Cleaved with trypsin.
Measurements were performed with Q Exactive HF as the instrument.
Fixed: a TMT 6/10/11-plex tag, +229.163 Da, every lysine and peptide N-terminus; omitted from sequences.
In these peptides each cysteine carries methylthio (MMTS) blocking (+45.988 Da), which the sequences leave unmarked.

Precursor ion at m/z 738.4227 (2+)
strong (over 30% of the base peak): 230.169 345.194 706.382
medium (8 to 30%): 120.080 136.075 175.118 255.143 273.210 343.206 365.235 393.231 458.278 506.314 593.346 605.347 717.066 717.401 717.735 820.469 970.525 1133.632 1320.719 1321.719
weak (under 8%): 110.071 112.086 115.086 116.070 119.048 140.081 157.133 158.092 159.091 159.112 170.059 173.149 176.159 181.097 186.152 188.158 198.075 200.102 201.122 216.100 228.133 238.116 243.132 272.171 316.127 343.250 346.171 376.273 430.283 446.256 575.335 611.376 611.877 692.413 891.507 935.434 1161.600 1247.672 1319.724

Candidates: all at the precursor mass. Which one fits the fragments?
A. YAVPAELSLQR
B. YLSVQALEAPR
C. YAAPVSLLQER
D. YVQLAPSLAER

B

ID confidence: 99%
Peaks accounted for: cleaved tag = 230.169; b1 = 393.231; y1 = 175.118; b3 = 593.346; b2 = 506.314; y3 = 343.206; y2-NH3 = 255.143; Y immonium = 136.075; a1 = 365.235; b8 = 1133.632; b5 = 820.469; y9 = 970.525; y1-NH3 = 158.092; b4 = 692.413; y2 = 272.171; b6 = 891.507; b3-H2O = 575.335; R-NH3 immonium = 112.086